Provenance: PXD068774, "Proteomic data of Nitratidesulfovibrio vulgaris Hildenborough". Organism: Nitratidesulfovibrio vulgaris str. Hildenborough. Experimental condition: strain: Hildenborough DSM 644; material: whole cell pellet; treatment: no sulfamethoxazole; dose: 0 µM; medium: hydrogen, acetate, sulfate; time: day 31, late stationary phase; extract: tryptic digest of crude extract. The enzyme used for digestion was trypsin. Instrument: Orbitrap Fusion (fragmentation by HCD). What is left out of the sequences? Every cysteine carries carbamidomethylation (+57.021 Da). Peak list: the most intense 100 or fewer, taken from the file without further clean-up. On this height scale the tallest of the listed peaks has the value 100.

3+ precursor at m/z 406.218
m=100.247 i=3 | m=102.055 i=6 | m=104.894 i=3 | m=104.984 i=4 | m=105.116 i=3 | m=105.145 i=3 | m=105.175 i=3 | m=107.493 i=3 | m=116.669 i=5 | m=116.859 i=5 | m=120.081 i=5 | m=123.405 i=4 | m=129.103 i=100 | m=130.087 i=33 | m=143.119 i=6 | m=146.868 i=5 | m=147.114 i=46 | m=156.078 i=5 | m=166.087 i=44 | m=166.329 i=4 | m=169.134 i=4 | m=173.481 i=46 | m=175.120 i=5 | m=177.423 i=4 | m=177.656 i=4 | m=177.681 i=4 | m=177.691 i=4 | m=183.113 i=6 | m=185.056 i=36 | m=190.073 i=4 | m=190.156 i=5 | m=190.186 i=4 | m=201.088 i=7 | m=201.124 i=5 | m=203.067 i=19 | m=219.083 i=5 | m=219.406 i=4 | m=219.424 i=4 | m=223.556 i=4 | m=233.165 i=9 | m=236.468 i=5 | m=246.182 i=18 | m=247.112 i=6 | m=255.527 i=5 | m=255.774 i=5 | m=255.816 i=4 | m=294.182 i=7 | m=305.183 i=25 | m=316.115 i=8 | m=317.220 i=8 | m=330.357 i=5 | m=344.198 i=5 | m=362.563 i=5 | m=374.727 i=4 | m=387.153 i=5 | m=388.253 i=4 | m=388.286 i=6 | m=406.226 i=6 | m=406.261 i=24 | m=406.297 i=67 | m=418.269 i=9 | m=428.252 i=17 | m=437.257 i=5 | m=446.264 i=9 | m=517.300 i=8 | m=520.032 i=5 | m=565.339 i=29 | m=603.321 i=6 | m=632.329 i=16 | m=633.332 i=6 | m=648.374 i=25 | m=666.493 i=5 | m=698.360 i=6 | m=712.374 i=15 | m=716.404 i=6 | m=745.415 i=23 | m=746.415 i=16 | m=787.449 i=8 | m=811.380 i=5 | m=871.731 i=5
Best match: DDIKIDAEAVK
Assignment confidence: 0.99
Chemical formula: C52H89N13O20
Matched intensity: 37%
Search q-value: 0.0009
Observed mass: 1215.632 Da
Order not shown by the fragments: D1-I3
Ions assigned: y_1 +K at 147.114; y_2 +V at 246.182; y_3 +A at 317.220; y_4 +E at 446.264; y_5 +A at 517.300; y_6 +D at 632.329; y_7 +I at 745.415; y_8 2+ +K at 437.257; y_1-H2O at 129.103; y_1-NH3 at 130.087; y_4-H2O at 428.252; a_2 at 203.067; internal DAE at 316.115; internal DAEA at 387.153; immonium E at 102.055; y_6 13C at 633.332; y_7 13C at 746.415